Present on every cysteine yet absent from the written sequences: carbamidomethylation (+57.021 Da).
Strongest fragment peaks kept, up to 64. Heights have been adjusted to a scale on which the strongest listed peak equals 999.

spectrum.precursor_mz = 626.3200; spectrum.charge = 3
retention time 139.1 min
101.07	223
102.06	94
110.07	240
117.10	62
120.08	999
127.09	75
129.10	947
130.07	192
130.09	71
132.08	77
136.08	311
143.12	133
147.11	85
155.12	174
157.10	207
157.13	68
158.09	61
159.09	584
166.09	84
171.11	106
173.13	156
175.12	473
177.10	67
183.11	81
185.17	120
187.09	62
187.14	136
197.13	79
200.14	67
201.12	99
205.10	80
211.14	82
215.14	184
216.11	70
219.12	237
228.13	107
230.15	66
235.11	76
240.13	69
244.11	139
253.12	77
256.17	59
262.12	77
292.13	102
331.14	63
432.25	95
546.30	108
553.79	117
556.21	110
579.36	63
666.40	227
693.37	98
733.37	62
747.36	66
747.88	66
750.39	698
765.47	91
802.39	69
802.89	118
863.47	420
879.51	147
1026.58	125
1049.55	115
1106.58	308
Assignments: 175.12 y1; 546.30 y4; 693.37 y5; 750.39 y6; 863.47 y7; 1049.55 y8; 1106.58 y9; 553.79 y9++; 747.36 y13++; 157.10 b2; 256.17 b3; 158.09 y1-NH3; 733.37 y6-NH3; 802.39 y14-H2O++; 802.89 y14-NH3++; 129.10 a2; 143.12 int LG-CO; 171.11 int LG; 177.10 int GF-CO; 200.14 int VQ-CO; 205.10 int GF; 216.11 int GW-CO; 228.13 int VQ; 244.11 int GW; 262.12 int FN; 331.14 int SGW; 101.07 immonium Q; 102.06 immonium E; 120.08 immonium F; 159.09 immonium W
Best hit: VGVQGSGWGWLGFNKER, probability 0.99
Monoisotopic mass: 1875.9380 Da; Mass error: +0.1 ppm; Cleavages seen: 10 of 16; Protein: Superoxide dismutase [Mn], mitochondrial (SOD2, P04179); Protein positions: 140-156; Species: Homo sapiens; Neutral mass: 1875.938 Da; Residues the ladder does not order: V1-G2, G5-W8, N14-E16

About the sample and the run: Source organism: Homo sapiens. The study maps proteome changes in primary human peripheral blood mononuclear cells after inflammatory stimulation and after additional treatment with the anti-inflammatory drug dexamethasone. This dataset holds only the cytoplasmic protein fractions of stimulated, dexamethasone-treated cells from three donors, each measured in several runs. Recorded for this sample: material: peripheral blood mononuclear cells; treatment: inflammatory stimulation plus dexamethasone; extract: cytoplasmic proteins. The spectra were recorded with HCD fragmentation.